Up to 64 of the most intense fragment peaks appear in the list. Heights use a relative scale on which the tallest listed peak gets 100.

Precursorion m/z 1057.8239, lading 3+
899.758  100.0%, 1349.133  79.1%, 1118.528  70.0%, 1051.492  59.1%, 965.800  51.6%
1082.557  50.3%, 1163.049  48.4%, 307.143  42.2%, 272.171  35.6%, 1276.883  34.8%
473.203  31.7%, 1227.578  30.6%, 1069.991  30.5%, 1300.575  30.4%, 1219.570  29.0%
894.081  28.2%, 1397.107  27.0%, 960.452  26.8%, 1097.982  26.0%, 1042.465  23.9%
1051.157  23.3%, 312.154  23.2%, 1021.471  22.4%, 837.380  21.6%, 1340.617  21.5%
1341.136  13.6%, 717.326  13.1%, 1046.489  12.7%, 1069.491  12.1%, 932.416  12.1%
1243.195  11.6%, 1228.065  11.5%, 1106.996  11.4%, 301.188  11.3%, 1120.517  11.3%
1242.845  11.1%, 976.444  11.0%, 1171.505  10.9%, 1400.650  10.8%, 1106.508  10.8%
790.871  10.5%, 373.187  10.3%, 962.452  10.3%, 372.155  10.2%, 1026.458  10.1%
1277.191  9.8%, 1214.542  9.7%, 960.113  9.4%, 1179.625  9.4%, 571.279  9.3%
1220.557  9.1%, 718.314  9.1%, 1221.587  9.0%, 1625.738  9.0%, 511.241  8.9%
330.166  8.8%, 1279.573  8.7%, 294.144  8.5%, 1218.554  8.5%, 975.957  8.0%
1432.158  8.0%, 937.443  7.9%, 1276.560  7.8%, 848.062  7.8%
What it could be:
1. Q[+0.9840]FPTPFQLQC[+57.0215]HIESTHTPHEFSTIC[+57.0215]K, 0.50
2. QFPTPFQLQC[+57.0215]HIESTHTPHEFSTIC[+57.0215]K selected as M+1, 0.25
3. QFPTPFQ[+0.9840]LQC[+57.0215]HIESTHTPHEFSTIC[+57.0215]K, 0.10
4. none of these, 0.15
Protein: Zinc finger protein 280D (ZNF280D, Q6N043) | Position in protein: 366-391 | Species: Homo sapiens | Neutral mass: 3170.450 Da
Fragment matches (first sequence): 307.14 y2, 312.15 internal IES-H2O, 330.17 internal IES, 373.19 internal PFQ, 511.24 y8++, 837.38 y14++, 962.45 y16++, 1021.47 y8, 1042.47 y17++, 1097.98 y18-NH3++, 1106.51 y18++, 1118.53 y9, 1163.05 y19++, 1218.55 y20-NH3++, 1219.57 y10, 1340.62 y22-NH3++, 1349.13 y22++

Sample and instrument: Sample species: Homo sapiens. Sample conditions: strain: U2OS; treatment: untreated; time: 0 h; extract: His10-SUMO-2 conjugate purification (denaturing). Protease for the digest: trypsin. Note that fragmentation was by HCD.